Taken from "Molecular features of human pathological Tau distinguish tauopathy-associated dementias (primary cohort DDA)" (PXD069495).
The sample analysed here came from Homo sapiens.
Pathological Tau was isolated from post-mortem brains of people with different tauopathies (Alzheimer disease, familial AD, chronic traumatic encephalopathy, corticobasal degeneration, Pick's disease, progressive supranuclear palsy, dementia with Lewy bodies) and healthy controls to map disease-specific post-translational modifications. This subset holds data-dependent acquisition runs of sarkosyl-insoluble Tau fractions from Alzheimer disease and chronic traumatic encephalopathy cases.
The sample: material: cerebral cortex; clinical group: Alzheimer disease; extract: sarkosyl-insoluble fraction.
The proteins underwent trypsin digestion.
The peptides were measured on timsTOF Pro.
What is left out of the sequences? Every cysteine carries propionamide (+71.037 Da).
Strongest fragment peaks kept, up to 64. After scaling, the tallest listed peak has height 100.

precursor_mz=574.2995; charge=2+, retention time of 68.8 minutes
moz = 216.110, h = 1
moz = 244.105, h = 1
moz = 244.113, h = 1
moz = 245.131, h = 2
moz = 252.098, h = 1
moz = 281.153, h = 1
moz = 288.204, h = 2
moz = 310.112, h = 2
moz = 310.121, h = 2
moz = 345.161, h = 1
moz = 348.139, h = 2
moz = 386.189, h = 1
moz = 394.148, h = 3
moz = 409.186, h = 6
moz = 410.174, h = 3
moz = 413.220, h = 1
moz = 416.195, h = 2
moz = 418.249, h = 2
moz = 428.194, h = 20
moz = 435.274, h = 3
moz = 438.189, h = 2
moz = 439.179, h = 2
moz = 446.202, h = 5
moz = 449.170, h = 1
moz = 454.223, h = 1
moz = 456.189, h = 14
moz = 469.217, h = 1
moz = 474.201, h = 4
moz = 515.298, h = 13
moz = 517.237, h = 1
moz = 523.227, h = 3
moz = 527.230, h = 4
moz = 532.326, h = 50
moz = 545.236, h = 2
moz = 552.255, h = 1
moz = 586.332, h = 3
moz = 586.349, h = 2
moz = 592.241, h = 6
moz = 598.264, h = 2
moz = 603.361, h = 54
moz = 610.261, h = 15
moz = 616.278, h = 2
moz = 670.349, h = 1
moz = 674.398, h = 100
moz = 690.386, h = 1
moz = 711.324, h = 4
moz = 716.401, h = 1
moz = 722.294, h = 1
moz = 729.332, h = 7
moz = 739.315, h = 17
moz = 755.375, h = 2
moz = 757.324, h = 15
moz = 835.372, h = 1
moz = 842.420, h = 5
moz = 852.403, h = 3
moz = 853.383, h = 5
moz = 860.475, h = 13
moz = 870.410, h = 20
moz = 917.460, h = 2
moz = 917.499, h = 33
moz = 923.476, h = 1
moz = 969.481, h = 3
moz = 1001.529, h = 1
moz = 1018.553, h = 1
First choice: ETGWAAPFLR
Match confidence: confident, 99%
Elemental formula: C54H78N14O14
Calculated monoisotopic mass: 1146.5822 Da
Mass error: +2.0 ppm
Protein match: Synaptophysin (SYP, P08247)
Location: 225-234
Precursor neutral mass: 1146.584 Da
Order not shown by the fragments: L9-R10
Assigned peaks: 288.204 y2 +LR, 435.274 y3 +F, 532.326 y4 +P, 603.361 y5 +A, 674.398 y6 +A, 860.475 y7 +W, 917.499 y8 +G, 1018.553 y9 +T, 474.201 b4, 545.236 b5 +A, 616.278 b6 +A, 418.249 y3-NH3, 515.298 y4-NH3, 586.332 y5-NH3, 1001.529 y9-NH3, 456.189 b4-H2O, 527.230 b5-H2O, 598.264 b6-H2O, 446.202 a4, 517.237 a5, 245.131 int. PF, 416.195 int. TGWA